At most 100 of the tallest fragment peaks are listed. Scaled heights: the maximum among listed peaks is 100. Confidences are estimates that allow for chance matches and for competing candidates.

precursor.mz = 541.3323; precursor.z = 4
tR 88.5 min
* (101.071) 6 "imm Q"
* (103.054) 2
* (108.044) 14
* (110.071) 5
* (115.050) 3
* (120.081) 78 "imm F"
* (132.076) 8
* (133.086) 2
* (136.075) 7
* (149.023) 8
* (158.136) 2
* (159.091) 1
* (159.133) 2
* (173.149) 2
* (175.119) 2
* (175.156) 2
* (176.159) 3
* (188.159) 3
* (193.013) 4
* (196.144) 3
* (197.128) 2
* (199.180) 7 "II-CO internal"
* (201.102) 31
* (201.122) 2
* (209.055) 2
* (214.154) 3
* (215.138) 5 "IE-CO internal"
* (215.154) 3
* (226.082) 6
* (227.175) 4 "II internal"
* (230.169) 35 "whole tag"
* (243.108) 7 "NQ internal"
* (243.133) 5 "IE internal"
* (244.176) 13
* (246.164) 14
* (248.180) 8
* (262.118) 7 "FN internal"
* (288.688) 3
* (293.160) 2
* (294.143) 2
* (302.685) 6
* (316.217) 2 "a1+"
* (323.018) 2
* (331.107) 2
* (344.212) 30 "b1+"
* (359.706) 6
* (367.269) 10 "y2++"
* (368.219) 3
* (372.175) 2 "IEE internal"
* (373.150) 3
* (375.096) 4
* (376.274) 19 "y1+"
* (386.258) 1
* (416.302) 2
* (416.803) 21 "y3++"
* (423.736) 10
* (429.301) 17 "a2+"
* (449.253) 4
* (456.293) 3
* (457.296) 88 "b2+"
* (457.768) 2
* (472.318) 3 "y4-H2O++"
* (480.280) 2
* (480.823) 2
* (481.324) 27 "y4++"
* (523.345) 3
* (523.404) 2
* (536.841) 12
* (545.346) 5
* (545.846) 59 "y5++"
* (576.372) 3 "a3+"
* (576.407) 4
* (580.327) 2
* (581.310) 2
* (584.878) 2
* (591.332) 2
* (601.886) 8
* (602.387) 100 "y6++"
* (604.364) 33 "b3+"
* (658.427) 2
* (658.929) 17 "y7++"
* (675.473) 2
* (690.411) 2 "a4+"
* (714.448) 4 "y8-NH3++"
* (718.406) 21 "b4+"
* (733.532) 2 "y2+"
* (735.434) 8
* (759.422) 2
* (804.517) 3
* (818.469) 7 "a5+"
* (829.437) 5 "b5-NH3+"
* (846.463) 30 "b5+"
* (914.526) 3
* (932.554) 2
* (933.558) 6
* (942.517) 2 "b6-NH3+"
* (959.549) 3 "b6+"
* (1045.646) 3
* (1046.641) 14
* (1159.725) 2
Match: [+229.1629]-NIFNQIIEEVK[+229.1629]K[+229.1629]
How sure: 99%
Also possible: none
Calculated mass: 2161.3079 Da; Error: -3.6 ppm; Share of listed intensity explained: 69%; Cleavages seen: 11 of 11; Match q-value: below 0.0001; Protein: GTPase, IMAP family member 7 (Gimap7, Q8R379); Taxon: Mus musculus; Precursor neutral mass: 2161.300 Da

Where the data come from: Biological source: Mus musculus. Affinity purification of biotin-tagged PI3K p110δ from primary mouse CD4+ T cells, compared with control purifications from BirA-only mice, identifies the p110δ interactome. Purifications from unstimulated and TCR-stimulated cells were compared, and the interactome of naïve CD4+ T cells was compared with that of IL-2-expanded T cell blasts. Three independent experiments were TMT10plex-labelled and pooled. Sample details: material: CD4+ T cell blasts; extract: streptavidin affinity purification; mixed: p110δ-AviTag vs control pull-down, unstimulated vs TCR-stimulated. For digestion, trypsin was used. The instrument in this experiment was Q Exactive Plus; ions were fragmented by HCD.